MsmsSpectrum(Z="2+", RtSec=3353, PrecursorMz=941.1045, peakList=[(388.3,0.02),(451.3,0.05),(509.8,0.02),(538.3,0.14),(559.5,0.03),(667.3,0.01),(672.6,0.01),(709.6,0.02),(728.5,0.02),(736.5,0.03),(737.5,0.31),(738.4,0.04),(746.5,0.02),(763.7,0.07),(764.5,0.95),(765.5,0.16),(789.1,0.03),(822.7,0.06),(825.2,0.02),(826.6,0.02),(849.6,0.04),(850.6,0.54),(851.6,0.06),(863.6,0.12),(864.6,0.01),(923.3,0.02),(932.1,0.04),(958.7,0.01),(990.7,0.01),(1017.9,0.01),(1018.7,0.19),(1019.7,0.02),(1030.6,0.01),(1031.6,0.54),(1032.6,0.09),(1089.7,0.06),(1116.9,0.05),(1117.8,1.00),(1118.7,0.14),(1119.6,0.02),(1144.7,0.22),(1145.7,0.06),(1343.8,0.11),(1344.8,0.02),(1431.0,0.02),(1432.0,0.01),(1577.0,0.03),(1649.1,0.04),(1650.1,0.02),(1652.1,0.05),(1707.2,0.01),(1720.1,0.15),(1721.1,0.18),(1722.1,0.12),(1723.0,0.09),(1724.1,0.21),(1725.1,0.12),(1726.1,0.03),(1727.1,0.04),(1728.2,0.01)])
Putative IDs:
* (tmtpro)-K(tmtpro)LPAVPESK(tmtpro) | near certain, 99%
Mods: a TMTpro tag on the N-terminus, a TMTpro tag on K1 and a TMTpro tag on K9
Formula: C68[13C]21H152N14[15N]6O22
Theoretical neutral mass: 1880.1917 Da
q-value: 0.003
Neutral mass: 1880.194 Da
Order taken from the database: P3-A4, P6-E7
Ion assignments: 1117.8 b5 | 764.5 y4 | 1031.6 y7 | 850.6 b2 | 737.5 b1 | 1144.7 y8 | 1018.7 b4 | 765.5 y4+i | 538.3 y2 | 1118.7 b5+i | 863.6 y5 | 1343.8 b7 | 1032.6 y7+i | 1089.7 a5 | 1145.7 y8+i | 851.6 b2+i | 822.7 a2 | 451.3 y1 | 932.1 parent-H2O^2 | 738.4 b1+i | 559.5 b5^2 | 746.5 y4-H2O | 1431.0 b8 | 1019.7 b4+i | 709.6 a1 | 1344.8 b7+i | 1432.0 b8+i | 864.6 y5+i

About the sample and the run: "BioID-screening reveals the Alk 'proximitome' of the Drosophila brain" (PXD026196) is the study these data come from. The specimen is from Drosophila melanogaster. Experimental condition: material: larval brain; extract: streptavidin pull-down of biotinylated proteins. Protease: trypsin. For these measurements the instrument was Orbitrap Fusion Lumos and fragmentation was done by CID. Expect fragment mass errors of up to 0.5 m/z.